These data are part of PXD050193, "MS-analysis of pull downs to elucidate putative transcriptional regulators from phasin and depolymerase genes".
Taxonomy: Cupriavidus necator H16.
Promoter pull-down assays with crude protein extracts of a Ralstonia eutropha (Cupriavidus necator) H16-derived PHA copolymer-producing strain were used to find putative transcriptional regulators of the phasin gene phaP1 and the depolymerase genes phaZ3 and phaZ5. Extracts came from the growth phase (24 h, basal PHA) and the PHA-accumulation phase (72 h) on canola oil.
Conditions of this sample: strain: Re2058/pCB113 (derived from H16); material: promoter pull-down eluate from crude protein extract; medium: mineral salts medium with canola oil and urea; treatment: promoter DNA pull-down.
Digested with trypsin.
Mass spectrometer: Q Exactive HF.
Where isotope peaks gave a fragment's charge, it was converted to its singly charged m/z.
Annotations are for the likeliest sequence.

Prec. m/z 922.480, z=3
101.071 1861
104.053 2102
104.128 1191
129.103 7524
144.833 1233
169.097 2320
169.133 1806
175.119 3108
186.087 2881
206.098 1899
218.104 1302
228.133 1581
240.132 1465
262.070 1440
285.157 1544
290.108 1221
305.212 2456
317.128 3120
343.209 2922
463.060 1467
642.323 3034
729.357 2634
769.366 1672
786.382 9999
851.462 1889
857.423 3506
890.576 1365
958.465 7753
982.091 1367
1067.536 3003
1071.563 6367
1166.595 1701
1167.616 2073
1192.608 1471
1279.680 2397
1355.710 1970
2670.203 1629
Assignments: 175.119 = y1 | 343.209 = y3 | 642.323 = y6 | 729.357 = y7 | 786.382 = y8 | 857.423 = y9 | 958.465 = y10 | 1071.563 = y11 | 1355.710 = y14 | 228.133 = b3 | 851.462 = b8 | 1067.536 = b10 | 1166.595 = b11 | 1279.680 = b12 | 769.366 = y8-NH3 | 101.071 = a2 | 169.097 = int. PA | 186.087 = int. GQ | 285.157 = int. GQV | 317.128 = int. MGQ | 104.053 = imm M
Candidate: AGVK[Acetyl]PEQVSEVIMGQVLTAGSGQNPAR
Conf.: about even
Could also be: [Acetyl]-AGVKPEQVSEVIMGQVLTAGSGQNPAR [less likely]
The doubt is over which residue is modified.
Protein match: Acetyl-CoA acetyltransferase (phaA, P14611)
Taxon: Cupriavidus necator